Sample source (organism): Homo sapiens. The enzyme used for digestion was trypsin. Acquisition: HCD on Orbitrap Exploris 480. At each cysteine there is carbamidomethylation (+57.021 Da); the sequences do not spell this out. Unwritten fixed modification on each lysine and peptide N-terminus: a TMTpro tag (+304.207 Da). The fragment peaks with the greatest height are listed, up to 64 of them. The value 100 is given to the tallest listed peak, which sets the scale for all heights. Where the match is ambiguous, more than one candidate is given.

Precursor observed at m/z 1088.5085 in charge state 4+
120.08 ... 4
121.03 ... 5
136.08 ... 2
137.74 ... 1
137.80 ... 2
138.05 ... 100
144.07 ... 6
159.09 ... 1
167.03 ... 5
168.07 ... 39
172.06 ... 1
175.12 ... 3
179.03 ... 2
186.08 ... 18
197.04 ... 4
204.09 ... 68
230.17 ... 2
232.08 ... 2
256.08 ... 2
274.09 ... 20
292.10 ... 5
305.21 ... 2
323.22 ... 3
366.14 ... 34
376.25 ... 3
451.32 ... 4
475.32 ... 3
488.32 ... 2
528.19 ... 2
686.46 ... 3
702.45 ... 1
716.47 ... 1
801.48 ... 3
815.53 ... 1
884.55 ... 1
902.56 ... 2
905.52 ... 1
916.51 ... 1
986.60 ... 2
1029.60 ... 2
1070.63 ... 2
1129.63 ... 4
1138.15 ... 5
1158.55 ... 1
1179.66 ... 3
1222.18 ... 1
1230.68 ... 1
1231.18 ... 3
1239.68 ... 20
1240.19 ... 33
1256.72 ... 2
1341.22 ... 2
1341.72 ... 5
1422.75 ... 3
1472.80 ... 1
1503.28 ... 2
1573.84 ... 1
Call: AVN[Glycan:HexNAc4Hex6NeuAc1]ITSENLIDDVVSLIR
Chance of being right: 90%
Modified residues: an N-glycan of composition HexNAc4Hex6NeuAc1 on N3; Elemental formula: C172[13C]7H301N29[15N]2O91; Intensity explained: 78%; Species: Homo sapiens; Observed mass: 4350.005 Da; Stretches of unproven order: N3-I4, S6-E7, N8-L9, S15-I17
Fragment ions: 138.05 [HexNAc fragment oxonium]; 144.07 [HexNAc fragment oxonium]; 168.07 [HexNAc-2H2O oxonium]; 175.12 [y_1]; 186.08 [HexNAc-H2O oxonium]; 204.09 [HexNAc oxonium]; 274.09 [NeuAc-H2O oxonium]; 292.10 [NeuAc oxonium]; 305.21 [cleaved tag]; 366.14 [HexHexNAc oxonium]; 376.25 [b_1]; 475.32 [b_2]; 488.32 [y_4]; 528.19 [Hex2HexNAc oxonium]; 686.46 [y_6]; 702.45 [b_4]; 801.48 [y_7]; 916.51 [y_8]; 1029.60 [y_9]; 1138.15 [Y0^2]; 1239.68 [y_11-17]; 1256.72 [y_11]; 1341.22 [Y2^2]; 1341.72 [Y2^2 iso1]; 1472.80 [y_13]; 1503.28 [Y4^2]; 1573.84 [y_14]